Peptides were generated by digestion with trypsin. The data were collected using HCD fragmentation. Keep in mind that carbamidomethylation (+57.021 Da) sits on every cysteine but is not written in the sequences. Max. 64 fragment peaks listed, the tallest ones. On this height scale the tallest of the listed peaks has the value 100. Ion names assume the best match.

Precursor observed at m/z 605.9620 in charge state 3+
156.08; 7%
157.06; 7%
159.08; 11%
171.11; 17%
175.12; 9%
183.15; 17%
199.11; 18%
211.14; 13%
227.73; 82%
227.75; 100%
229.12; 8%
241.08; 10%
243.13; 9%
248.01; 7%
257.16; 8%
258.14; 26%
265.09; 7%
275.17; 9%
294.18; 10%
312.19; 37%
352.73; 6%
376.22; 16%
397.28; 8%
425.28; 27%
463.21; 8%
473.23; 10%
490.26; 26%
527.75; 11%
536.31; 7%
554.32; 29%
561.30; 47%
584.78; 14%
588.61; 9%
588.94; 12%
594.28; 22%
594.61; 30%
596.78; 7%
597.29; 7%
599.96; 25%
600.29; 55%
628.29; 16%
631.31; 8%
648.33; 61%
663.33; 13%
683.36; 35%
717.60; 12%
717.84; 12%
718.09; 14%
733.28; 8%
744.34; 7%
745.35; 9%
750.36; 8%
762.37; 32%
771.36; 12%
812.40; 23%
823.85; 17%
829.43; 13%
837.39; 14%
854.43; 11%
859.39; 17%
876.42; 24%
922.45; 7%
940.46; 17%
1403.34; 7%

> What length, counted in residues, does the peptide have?
Length: 16 residues.

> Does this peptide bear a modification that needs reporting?
None to report.

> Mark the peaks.
- y6, 648.33
- precursor-NH3+++, 600.29
- y5, 561.30
- b3, 312.19
- b6, 683.36
- y7, 762.37
- b5, 554.32
- b4, 425.28
- y4, 490.26
- y2-NH3, 258.14
- precursor-H2O+++, 599.96
- y8, 876.42
- b7, 812.40
- b2, 199.11
- b8, 940.46
- a2, 171.11
- y8-NH3, 859.39
- int PI-CO, 183.15
- y3, 376.22
- int PI, 211.14
- int SA, 159.08
- y4-NH3, 473.23
- b3-H2O, 294.18
- int IE, 243.13
- y2, 275.17
- y7-NH3, 745.35
- y6-NH3, 631.31
- y2-H2O, 257.16
- a4, 397.28
- b8-H2O, 922.45
- b5-H2O, 536.31
- y13-NH3++, 744.34

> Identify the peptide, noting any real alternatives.
1. TPIIEEEQNNSANTQK (good, 95%)
2. PTIIEEEQNNSANTQK (speculative, 5%)
Two adjacent residues could be the other way round.
Probably co-isolated: CQNCGLSCSSSLCQR (3+), giving y1 175.12, y3 463.21, y5 663.33, b6 733.28, y6 750.36, y7 837.39